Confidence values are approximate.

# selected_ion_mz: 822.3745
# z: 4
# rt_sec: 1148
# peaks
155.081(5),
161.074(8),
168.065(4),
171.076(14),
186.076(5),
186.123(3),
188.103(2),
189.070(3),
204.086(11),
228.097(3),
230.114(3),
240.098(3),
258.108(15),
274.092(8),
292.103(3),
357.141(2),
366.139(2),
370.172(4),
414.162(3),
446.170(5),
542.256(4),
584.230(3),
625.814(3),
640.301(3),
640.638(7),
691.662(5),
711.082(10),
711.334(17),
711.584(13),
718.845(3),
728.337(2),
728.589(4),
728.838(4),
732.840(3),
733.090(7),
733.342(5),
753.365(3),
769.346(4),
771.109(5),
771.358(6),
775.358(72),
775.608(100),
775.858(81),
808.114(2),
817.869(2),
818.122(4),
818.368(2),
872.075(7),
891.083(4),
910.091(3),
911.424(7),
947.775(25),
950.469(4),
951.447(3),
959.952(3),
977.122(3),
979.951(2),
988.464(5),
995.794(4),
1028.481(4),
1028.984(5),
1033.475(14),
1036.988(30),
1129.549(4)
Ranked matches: {"GMP[Oxidation]GSP[Oxidation]GGPGSDGKPGPP[Oxidation]GSQGESGRP[Oxidation]GPP[Oxidation]GPSGPR": "30%"}
Observed mass: 3285.469 Da
What each peak is: [(161.074, "a2"), (189.070, "b2"), (228.097, "internal P[Oxidation]GG"), (240.098, "internal P[Oxidation]GS-H2O"), (258.108, "internal P[Oxidation]GS"), (357.141, "internal PGSD"), (414.162, "internal PGSDG"), (446.170, "b5"), (542.256, "internal PGSDGK"), (625.814, "y13(2+)"), (640.301, "y20(3+)"), (640.638, "y20(3+)+i"), (691.662, "y22(3+)"), (718.845, "y15(2+)"), (753.365, "y24(3+)"), (775.358, "y34(4+)"), (775.608, "y34(4+)+i"), (775.858, "y34(4+)+2i"), (808.114, "y35(4+)"), (817.869, "precursor-H2O(4+)"), (818.122, "precursor-NH3(4+)"), (818.368, "precursor-NH3(4+)+i"), (872.075, "y28(3+)"), (891.083, "y29(3+)"), (910.091, "y30(3+)"), (911.424, "y19(2+)"), (947.775, "y31(3+)"), (950.469, "y10"), (951.447, "y20-NH3(2+)"), (959.952, "y20(2+)"), (979.951, "y21-NH3(2+)"), (988.464, "y21(2+)"), (995.794, "y33(3+)"), (1028.481, "y22-NH3(2+)"), (1028.984, "y22-NH3(2+)+i"), (1033.475, "y34(3+)"), (1036.988, "y22(2+)"), (1129.549, "y24(2+)")]

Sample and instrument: The proteins had been digested by trypsin. Which fragmentation method? HCD.